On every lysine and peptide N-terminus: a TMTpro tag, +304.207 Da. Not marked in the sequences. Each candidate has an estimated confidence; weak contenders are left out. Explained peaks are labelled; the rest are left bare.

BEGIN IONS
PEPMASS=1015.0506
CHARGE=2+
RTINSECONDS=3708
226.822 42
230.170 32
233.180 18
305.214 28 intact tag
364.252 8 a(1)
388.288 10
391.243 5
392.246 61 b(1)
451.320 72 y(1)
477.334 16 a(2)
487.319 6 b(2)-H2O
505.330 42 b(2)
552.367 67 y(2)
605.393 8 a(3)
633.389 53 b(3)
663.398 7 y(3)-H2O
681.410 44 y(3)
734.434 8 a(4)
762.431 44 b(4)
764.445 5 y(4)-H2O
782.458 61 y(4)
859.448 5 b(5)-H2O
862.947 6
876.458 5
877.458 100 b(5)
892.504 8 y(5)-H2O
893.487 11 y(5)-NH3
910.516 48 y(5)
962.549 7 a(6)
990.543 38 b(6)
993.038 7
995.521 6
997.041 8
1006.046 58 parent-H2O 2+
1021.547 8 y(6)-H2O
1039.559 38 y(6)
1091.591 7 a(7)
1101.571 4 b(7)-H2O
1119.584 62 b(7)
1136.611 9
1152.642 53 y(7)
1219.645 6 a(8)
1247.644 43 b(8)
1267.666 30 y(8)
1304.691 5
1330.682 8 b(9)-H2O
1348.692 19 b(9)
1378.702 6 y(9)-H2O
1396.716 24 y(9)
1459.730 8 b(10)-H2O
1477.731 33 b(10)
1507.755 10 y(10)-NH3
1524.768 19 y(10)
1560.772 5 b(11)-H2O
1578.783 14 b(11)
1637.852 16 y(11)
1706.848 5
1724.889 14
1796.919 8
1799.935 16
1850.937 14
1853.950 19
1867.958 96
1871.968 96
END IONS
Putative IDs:
#1 SIQEDLEQTETK, 0.99
Mods: only the fixed ones; Formula: C74[13C]14H147N17[15N]4O32; Precursor error: -0.3 ppm; Bond coverage: 11 of 11; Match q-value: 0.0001; Source protein: Trigger factor (tig, Q6MH01); Protein positions: 270-281; Organism: Bdellovibrio bacteriovorus

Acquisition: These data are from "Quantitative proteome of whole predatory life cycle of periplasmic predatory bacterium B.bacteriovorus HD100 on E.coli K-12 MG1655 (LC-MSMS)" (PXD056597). The sample was sourced from Bdellovibrio bacteriovorus HD100. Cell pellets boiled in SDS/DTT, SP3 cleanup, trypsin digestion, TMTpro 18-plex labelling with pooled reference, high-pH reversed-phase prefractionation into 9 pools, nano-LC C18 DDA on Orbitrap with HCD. Sample details: strain: HD100 and K-12 MG1655; material: cell pellet; genotype: wild type; medium: Ca/HEPES buffer. Digestion: trypsin. Measurements were performed with Orbitrap Fusion Lumos as the instrument.